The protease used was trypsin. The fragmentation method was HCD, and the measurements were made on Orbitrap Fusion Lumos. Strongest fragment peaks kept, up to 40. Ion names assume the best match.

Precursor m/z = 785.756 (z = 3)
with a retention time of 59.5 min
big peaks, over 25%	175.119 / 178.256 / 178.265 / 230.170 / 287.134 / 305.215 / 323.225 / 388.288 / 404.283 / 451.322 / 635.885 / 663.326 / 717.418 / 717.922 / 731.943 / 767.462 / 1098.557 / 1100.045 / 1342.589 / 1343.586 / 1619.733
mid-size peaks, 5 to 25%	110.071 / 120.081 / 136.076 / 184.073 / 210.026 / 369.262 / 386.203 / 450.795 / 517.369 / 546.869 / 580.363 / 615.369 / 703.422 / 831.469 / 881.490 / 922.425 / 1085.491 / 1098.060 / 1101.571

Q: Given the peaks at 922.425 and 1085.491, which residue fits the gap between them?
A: A difference of 163.066 is observed; it matches tyrosine (Y), residue mass 163.063.

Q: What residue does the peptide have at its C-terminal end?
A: Arginine, symbol R.

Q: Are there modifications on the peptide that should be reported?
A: Yes. Present: a TMTpro tag on the N-terminus and a TMTpro tag on K1.

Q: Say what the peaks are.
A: 175.119 y1, 663.326 y6, 922.425 y8, 1085.491 y9, 1342.589 y12, 369.262 b1^2, 450.795 b2^2, 635.885 b6^2, 717.418 b7^2, 136.076 immonium Y, 305.215 intact tag, 717.922 b7^2+i, 1343.586 y12+i

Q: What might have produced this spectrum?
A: (tmtpro)-K(tmtpro)YLGAEYMQSVGNMR
Match probability: 99%
Alternatives: none

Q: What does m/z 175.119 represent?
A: m/z 175.119 is assigned as y1, that is, the last residue (R), charge 1+.

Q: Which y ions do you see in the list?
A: y1, y6, y8, y9 and y12.